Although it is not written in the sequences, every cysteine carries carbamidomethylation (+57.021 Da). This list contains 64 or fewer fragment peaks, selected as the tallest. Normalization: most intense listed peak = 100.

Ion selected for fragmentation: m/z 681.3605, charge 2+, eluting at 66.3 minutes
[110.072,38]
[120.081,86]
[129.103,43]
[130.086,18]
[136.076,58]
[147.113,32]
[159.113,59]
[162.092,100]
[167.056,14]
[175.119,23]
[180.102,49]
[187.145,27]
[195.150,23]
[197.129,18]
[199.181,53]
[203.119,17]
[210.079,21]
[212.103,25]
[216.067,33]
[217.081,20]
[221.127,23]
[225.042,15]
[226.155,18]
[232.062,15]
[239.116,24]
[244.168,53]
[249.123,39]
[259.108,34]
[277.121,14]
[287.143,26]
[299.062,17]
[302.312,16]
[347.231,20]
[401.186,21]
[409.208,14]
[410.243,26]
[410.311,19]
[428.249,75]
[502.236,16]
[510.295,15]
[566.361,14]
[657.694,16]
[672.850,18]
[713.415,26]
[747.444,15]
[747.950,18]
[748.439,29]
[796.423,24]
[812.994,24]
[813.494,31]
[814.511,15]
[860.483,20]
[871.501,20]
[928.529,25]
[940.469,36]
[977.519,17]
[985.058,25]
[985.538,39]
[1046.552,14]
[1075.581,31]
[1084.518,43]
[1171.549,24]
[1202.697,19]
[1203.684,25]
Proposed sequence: [Delta:H(2)C(2)]-IM[Oxidation]NTFSVVPSPK
Probability: 90%
Modified residues: an acetaldehyde adduct on the N-terminus and oxidation on M2
Theoretical neutral mass: 1360.7061 Da
Mass error: +0.3 ppm
Intensity explained: 29%
Bond coverage: 7 of 11
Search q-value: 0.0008
Residues whose order the peaks leave open: I1-M2, S6-V8, P9-S10
What each peak is: 147.113: y1 +K, 244.168: y2 +P, 428.249: y4 +PS, 713.415: y7 +SVV, 860.483: y8 +F, 1075.581: y10 +NT, 287.143: b2 +[Delta:H(2)C(2)]-IM[Oxidation], 401.186: b3 +N, 502.236: b4 +T, 129.103: y1-H2O, 130.086: y1-NH3, 226.155: y2-H2O, 410.243: y4-H2O, 510.295: y5-NH3, 672.850: precursor-NH3++, 120.081: Imm-F

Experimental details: Species sampled: Mus musculus. Digestion: trypsin. Measured on Q Exactive HF (HCD).